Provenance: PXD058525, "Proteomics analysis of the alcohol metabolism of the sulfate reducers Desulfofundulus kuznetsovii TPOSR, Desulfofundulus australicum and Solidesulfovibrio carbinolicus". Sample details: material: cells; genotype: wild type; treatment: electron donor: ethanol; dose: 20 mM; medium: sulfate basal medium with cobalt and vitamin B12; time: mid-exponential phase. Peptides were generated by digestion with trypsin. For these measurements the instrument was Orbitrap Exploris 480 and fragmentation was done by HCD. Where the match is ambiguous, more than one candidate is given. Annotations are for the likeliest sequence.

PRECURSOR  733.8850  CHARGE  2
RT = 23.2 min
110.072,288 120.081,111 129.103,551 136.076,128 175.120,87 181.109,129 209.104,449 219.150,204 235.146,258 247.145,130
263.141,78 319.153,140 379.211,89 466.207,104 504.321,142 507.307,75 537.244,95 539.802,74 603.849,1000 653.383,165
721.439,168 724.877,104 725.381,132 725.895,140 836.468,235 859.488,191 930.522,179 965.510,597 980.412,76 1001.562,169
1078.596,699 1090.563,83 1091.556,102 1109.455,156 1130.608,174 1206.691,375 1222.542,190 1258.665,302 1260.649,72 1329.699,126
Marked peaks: 110.072 = immonium H, 175.120 = y1, 181.109 = a2, 209.104 = b2, 319.153 = b3-H2O, 466.207 = b4, 537.244 = b5, 724.877 = precursor-H2O^2, 725.381 = precursor-H2O^2+i, 859.488 = y9, 930.522 = y10, 1001.562 = y11, 1090.563 = b12, 1130.608 = y12, 1258.665 = y13, 1329.699 = y14
Best match: HAQEAAGAVAAIMAR, probability 0.99
PTMs: none
Theoretical neutral mass: 1465.7460 Da
Intensity explained: 32%
Cleavages seen: 8 of 14
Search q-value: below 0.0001
Neutral mass: 1465.755 Da
Order taken from the database: G7-I12, M13-A14